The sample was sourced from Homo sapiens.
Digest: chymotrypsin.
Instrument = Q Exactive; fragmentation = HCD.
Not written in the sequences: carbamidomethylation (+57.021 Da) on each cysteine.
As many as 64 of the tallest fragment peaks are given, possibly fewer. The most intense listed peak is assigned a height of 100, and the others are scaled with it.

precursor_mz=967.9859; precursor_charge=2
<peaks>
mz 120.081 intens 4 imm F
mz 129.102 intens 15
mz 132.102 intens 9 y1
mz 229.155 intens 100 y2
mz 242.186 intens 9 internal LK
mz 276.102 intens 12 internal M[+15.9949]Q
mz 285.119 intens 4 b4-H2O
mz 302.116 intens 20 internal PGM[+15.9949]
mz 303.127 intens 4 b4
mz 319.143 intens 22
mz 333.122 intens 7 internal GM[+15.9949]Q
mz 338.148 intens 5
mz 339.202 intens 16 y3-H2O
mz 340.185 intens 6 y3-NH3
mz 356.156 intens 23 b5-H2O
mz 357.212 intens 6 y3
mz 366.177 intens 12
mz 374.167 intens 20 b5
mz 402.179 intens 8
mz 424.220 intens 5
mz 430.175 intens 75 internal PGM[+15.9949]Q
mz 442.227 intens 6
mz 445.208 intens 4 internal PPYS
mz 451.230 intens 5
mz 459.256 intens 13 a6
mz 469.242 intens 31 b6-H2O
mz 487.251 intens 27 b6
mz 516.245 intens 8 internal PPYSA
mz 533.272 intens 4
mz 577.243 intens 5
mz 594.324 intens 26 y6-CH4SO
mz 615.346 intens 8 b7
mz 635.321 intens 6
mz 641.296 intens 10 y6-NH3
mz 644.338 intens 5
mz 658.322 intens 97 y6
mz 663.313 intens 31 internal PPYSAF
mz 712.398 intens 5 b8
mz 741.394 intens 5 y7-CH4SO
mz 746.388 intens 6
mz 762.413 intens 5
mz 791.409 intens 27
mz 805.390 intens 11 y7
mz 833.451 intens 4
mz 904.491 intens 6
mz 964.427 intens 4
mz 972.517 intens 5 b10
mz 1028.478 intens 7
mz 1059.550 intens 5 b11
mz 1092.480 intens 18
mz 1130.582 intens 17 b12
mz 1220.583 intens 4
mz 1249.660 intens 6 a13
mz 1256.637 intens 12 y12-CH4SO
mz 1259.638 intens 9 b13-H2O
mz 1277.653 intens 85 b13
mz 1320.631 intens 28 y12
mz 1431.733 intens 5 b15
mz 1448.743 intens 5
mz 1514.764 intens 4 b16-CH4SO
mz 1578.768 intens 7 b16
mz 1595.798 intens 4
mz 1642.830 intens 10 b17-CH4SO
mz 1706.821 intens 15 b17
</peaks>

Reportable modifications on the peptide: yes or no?
Modified: yes (oxidation on M16).

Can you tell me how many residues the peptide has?
Length: 19 residues.

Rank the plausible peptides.
SGGTALKPPYSAFPGM[+15.9949]QPL
Match probability: 98%

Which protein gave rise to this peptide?
Protein PRRC2B (PRRC2B, Q5JSZ5), residues 2013 to 2031.

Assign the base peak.
The m/z 229.155 peak is y2, meaning the last 2 residues (PL), charge 1+.

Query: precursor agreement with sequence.
The calculated value is m/z 967.9877, and the resulting error is -1.8 ppm.

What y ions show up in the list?
y1, y2, y3, y6, y7 and y12.